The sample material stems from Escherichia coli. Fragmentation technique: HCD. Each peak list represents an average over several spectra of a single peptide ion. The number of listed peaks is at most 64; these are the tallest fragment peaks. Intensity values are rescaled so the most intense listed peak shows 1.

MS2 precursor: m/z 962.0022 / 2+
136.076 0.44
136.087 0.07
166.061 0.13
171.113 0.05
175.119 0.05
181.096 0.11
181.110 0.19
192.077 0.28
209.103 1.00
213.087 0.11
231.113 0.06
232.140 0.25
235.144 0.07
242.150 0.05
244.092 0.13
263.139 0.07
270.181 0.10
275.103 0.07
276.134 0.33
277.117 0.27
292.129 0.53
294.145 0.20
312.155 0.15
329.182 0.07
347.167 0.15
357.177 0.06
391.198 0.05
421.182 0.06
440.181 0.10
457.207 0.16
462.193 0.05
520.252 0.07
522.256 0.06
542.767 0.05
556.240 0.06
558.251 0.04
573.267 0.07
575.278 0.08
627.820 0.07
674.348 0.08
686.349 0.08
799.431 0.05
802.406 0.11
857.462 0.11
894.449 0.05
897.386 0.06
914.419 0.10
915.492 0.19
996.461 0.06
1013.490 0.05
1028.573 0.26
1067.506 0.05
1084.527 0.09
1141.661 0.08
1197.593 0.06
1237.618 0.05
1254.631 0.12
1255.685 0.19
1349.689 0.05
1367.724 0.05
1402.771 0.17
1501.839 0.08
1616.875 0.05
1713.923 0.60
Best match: AHPDVFN[Deamidated]ILLQVLDDGR (prob. 99%)
Modified residues: deamidation on N7
Elemental formula: C86H135N23O27
Share of listed intensity explained: 32%
Taxon: Escherichia coli
Interpreted peaks:
136.076 0.44 ?
136.087 0.07 ?
166.061 0.13 ?
171.113 0.05 ?
175.119 0.05 y1
181.096 0.11 ?
181.110 0.19 a2
192.077 0.28 ?
209.103 1.00 b2
213.087 0.11 ?
231.113 0.06 ?
232.140 0.25 y2
235.144 0.07 ?
242.150 0.05 ?
244.092 0.13 ?
263.139 0.07 ?
270.181 0.10 ?
275.103 0.07 ?
276.134 0.33 ?
277.117 0.27 ?
292.129 0.53 ?
294.145 0.20 ?
312.155 0.15 int PDV
329.182 0.07 ?
347.167 0.15 y3
357.177 0.06 ?
391.198 0.05 ?
421.182 0.06 b4
440.181 0.10 ?
457.207 0.16 ?
462.193 0.05 y4
520.252 0.07 b5
522.256 0.06 ?
542.767 0.05 ?
556.240 0.06 ?
558.251 0.04 y5-NH3
573.267 0.07 ?
575.278 0.08 y5
627.820 0.07 ?
674.348 0.08 y6
686.349 0.08 ?
799.431 0.05 ?
802.406 0.11 y7
857.462 0.11 ?
894.449 0.05 ?
897.386 0.06 ?
914.419 0.10 ?
915.492 0.19 y8
996.461 0.06 ?
1013.490 0.05 ?
1028.573 0.26 y9
1067.506 0.05 ?
1084.527 0.09 ?
1141.661 0.08 y10
1197.593 0.06 ?
1237.618 0.05 ?
1254.631 0.12 ?
1255.685 0.19 ?
1349.689 0.05 ?
1367.724 0.05 ?
1402.771 0.17 ?
1501.839 0.08 ?
1616.875 0.05 ?
1713.923 0.60 ?